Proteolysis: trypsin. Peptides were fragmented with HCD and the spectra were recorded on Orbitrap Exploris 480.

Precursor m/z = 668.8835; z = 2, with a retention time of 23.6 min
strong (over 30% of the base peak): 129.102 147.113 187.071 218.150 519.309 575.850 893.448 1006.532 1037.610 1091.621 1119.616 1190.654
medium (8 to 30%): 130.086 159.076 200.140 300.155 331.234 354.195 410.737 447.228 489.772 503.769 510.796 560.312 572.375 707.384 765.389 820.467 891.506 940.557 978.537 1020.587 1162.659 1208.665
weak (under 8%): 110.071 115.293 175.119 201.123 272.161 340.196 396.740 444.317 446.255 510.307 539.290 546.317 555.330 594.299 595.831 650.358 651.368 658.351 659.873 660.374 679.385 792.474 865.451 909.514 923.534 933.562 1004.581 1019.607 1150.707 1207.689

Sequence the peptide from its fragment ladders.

With m/z 668.8835 and charge 2+, the precursor has a neutral mass of 1335.752 Da.

We read the y series from the C-terminus, starting from water plus a proton (19.018):
y1 147.113: +128.095 = K
y2 218.150: +71.037 = A
y3 331.234: +113.084 = L/I
y4 444.317: +113.083 = L/I
y5 572.375: +128.058 = Q
y? 940.557: +368.182 = an unresolved gap
y? 1037.610: +97.053 = P
Whole peptide (MH+) minus the last y ion: 299.15 = possibly L/I + W (order not shown)

b series (read from the N-terminus; start 1.007, a proton):
b? 187.071: +186.064 = possibly W, or A + D, or E + G (order not shown)
b? 300.155: +113.084 = L/I
b? 650.358: +350.203 = an unresolved gap
b? 765.389: +115.031 = D
b? 893.448: +128.059 = Q
b? 1006.532: +113.084 = L/I
b? 1119.616: +113.084 = L/I
b? 1190.654: +71.038 = A
Mass difference, last b ion to MH+ minus H2O: 128.10 = K

Given the precursor mass, the b ion at 650.358 and the y ion at 940.557 break bonds that are 253.15 apart: possibly P + R (order not shown)

That gives (186.064 Da)LP(253.15 Da)DQLLAK; these steps do not settle the rest. Read L as L or I.

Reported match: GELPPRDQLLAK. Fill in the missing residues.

GE accounts for the 186.064 gap (calc. 186.064).
PR accounts for the 253.15 gap (calc. 253.154).
Its calculated mass is 1335.751 Da, and the precursor gives 1335.752.

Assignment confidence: 0.99
What each peak is:
129.102  y1-H2O
130.086  y1-NH3
147.113  y1
159.076  a2
187.071  b2
200.140  y2-H2O
201.123  y2-NH3
218.150  y2
272.161  a3
300.155  b3
331.234  y3
444.317  y4
447.228  b8^2
503.769  b9^2
510.307  y9-H2O^2
510.796  y9-NH3^2
519.309  y9^2
560.312  b10^2
572.375  y5
575.850  y10^2
594.299  internal PPRDQ
595.831  b11^2
650.358  b6
659.873  prec-H2O^2
660.374  prec-NH3^2
707.384  internal PPRDQL
765.389  b7
865.451  a8
893.448  b8
923.534  y8-NH3
940.557  y8
978.537  a9
1006.532  b9
1019.607  y9-H2O
1020.587  y9-NH3
1037.610  y9
1091.621  a10
1119.616  b10
1162.659  a11
1190.654  b11